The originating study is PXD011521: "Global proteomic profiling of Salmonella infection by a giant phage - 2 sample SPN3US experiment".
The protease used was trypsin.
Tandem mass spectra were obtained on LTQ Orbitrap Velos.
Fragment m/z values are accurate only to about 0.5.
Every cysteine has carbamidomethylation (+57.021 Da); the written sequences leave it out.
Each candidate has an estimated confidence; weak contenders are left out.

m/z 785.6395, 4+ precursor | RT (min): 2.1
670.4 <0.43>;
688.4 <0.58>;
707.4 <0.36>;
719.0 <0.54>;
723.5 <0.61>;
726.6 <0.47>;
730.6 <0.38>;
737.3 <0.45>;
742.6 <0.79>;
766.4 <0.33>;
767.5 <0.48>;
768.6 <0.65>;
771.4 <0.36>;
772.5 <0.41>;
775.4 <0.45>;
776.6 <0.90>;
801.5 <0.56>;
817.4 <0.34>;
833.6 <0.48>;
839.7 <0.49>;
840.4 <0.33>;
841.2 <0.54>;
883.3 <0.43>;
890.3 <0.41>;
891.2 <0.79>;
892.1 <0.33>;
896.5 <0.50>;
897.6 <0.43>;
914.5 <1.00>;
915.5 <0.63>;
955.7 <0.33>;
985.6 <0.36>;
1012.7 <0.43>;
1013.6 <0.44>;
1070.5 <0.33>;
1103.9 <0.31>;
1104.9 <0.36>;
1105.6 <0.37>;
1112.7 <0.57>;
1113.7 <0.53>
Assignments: none
ID: unknown